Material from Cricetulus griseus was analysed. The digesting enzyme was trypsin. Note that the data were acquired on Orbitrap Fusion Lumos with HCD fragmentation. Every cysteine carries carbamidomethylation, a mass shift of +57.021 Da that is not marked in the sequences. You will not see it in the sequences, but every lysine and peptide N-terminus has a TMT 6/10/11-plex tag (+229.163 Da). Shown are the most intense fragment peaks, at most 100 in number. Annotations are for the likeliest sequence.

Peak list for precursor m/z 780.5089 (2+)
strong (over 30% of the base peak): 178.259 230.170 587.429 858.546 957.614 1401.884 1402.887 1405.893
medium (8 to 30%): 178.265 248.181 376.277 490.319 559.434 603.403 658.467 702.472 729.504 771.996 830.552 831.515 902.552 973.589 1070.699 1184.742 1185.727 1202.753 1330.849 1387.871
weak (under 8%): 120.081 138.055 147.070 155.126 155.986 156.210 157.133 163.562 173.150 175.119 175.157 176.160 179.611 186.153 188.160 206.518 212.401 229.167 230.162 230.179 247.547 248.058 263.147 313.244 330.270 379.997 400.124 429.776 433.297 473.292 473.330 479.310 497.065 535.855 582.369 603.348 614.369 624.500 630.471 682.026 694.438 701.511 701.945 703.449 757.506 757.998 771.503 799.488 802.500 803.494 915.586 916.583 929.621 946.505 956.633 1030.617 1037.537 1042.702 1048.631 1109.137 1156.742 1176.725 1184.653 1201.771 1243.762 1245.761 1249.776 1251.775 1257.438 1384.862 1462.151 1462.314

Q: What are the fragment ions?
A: y1 +K = 376.277 | y2 +N = 490.319 | y3 +L = 603.403 | y4 +V = 702.472 | y5 +E = 831.515 | y6 +A = 902.552 | y7 +A = 973.589 | b1 +K = 587.429 | b2 +A = 658.467 | b3 +A = 729.504 | b4 +E = 858.546 | b4++ = 429.776 | b5 +V = 957.614 | b5++ = 479.310 | b6 +L = 1070.699 | b6++ = 535.855 | b7 +N = 1184.742 | y2-NH3 = 473.292 | a1 = 559.434 | a2 = 630.471 | a3 = 701.511 | a4 = 830.552 | a5 = 929.621 | a6 = 1042.702 | a7 = 1156.742 | precursor-H2O++ = 771.503 | precursor-NH3++ = 771.996 | intact tag = 230.170

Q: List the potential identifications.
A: KAAEVLNK (prob. 99%)

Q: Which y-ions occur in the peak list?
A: y1, y2, y3, y4, y5, y6 and y7.